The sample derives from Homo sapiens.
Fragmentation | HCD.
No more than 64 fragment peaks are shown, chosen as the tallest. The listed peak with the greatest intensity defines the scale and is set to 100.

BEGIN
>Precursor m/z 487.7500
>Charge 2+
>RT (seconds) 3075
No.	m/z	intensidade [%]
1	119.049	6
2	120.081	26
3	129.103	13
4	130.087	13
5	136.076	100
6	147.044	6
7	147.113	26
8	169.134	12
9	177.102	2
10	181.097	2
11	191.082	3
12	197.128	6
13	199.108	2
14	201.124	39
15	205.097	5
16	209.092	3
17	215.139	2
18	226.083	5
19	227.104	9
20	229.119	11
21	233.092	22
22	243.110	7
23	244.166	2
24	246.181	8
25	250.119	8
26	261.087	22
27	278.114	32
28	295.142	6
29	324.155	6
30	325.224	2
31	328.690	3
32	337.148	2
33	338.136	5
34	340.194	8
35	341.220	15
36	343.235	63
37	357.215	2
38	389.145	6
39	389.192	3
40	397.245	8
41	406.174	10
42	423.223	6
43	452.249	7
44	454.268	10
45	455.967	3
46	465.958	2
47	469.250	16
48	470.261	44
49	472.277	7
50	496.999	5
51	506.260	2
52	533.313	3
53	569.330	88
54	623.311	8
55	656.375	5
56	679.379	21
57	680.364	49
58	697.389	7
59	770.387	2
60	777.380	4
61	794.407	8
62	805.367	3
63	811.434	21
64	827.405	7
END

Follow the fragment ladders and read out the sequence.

Precursor at m/z 487.7500 and 2+, hence neutral mass 973.485 Da.

y series | from C-terminus | start H2O + H+ (19.018):
y1 147.113: +128.095 = K
y2 246.181: +99.068 = V
y3 343.235: +97.054 = P
y4 472.277: +129.042 = E
y5 569.330: +97.053 = P
y6 697.389: +128.059 = Q
y7 811.434: +114.045 = N
Gap from the last y ion to MH+: 163.06 = Y

b ions: N-terminus first, starting mass one proton (1.007):
b2 278.114: +277.107 = possibly N + Y (order not shown)
b3 406.174: +128.060 = Q

Spectrum assigned to YNQPEPVK (calc. 973.487 Da).

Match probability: 99%
Peak assignments:
  129.103 y1-H2O
  130.087 y1-NH3
  136.076 imm(Y)
  147.113 y1
  169.134 internal-PV-CO
  197.128 internal-PV
  199.108 internal-PE-CO
  209.092 internal-PE-H2O
  227.104 internal-PE
  243.110 internal-NQ
  246.181 y2
  250.119 a2
  261.087 b2-NH3
  278.114 b2
  324.155 internal-PEP
  325.224 y3-H2O
  340.194 y6-H2O²⁺
  343.235 y3
  389.145 b3-NH3
  406.174 b3
  423.223 internal-PEPV
  454.268 y4-H2O
  472.277 y4
  569.330 y5
  679.379 y6-H2O
  680.364 y6-NH3
  697.389 y6
  794.407 y7-NH3
  811.434 y7